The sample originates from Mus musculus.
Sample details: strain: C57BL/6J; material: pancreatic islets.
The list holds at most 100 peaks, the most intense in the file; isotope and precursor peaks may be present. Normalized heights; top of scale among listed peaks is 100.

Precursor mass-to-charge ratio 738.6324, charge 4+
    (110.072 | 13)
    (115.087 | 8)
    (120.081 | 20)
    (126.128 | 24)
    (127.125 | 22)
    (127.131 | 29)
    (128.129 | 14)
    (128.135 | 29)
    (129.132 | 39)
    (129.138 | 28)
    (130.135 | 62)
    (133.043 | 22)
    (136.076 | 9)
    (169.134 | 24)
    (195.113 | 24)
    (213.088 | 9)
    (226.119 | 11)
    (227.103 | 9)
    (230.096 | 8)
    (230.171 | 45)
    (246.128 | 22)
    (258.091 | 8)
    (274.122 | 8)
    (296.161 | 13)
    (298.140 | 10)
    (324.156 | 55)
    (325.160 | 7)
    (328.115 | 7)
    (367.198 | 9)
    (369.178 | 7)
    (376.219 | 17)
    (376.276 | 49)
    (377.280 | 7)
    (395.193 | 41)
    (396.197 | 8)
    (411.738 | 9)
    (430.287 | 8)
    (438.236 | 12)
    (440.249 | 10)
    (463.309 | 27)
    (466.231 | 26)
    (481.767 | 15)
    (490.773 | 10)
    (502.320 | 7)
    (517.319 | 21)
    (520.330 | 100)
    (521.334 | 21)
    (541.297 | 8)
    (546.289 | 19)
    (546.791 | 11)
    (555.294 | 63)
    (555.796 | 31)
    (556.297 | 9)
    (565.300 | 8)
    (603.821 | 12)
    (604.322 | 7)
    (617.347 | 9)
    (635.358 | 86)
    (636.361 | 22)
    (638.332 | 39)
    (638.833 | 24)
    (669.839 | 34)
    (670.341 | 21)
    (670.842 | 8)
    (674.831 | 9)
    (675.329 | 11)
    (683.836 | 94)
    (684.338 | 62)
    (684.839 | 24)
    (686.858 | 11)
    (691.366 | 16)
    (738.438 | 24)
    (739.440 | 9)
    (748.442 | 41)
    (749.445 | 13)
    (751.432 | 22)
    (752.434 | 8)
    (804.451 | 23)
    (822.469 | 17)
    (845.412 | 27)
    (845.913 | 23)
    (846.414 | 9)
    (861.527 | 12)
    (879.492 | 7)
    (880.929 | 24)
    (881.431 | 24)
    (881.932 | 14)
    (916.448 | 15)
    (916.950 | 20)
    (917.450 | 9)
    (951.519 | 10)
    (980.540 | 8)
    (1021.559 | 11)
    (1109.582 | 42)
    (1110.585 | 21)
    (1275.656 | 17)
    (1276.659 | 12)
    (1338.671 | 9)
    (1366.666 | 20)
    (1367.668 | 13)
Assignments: 376.276: y1 +K(+229.16), 463.309: y2 +S, 520.330: y3 +G, 635.358: y4 +N(+0.98), 748.442: y5 +L, 861.527: y6 +L, 1021.559: y7 +C(+57.02), 430.287: b2 +(+229.16)-SL, 517.319: b3 +S, 751.432: b5 +PH, 376.219: b5++, 822.469: b6 +A, 411.738: b6++, 879.492: b7 +G, 440.249: b7++, 980.540: b8 +T, 490.773: b8++, 1109.582: b9 +E, 555.294: b9++, 603.821: b10++ +P, 1366.666: b11 +C(+57.02), 683.836: b11++, 845.412: b14++ +PPE, 880.929: b15++ +A, 916.448: b16++ +A, 502.320: y3-H2O, 617.347: y4-H2O, 804.451: b6-H2O, 481.767: b8-H2O++, 546.289: b9-H2O++, 674.831: b11-H2O++, 1338.671: a11, 195.113: int(PP), 227.103: int(EP), 230.096: int(PC(+57.02)-CO), 246.128: int(C(+57.02)L-CO), 258.091: int(PC(+57.02)), 274.122: int(C(+57.02)L), 298.140: int(PEA), 324.156: int(PPE), 369.178: int(PEAA), 395.193: int(PPEA), 466.231: int(PPEAA), 565.300: int(PPEAAV), 110.072: imm H, 133.043: imm C(cam), 230.171: whole tag, 126.128: tag reporter, 127.125: tag reporter, 127.131: tag reporter, 128.129: tag reporter, 128.135: tag reporter, 129.132: tag reporter, 129.138: tag reporter, 130.135: tag reporter, 325.160: int(PPE) 13C, 377.280: y1 13C, 396.197: int(PPEA) 13C, 521.334: y3 13C, 546.791: b9-H2O++ 13C, 555.796: b9++ 13C, 556.297: b9++ 13C2, 604.322: b10++ 13C, 636.361: y4 13C, 675.329: b11-H2O++ 13C, 684.338: b11++ 13C, 684.839: b11++ 13C2, 749.445: y5 13C, 752.434: b5 13C, 845.913: b14++ 13C, 846.414: b14++ 13C2, 881.431: b15++ 13C, 881.932: b15++ 13C2, 916.950: b16++ 13C, 917.450: b16++ 13C2, 1110.585: b9 13C, 1367.668: b11 13C
Leading candidate: (+229.16)-SLSPHAGTEPC(+57.02)PPEAAVC(+57.02)LLN(+0.98)GSK(+229.16)
Est. probability: 99%
Modified residues: a TMT 6/10/11-plex tag on the N-terminus, carbamidomethylation on C11, carbamidomethylation on C18, deamidation on N21 and a TMT 6/10/11-plex tag on K24 | Bonds covered: 19 of 23 | Taxon: Mus musculus | Measured neutral mass: 2950.500 Da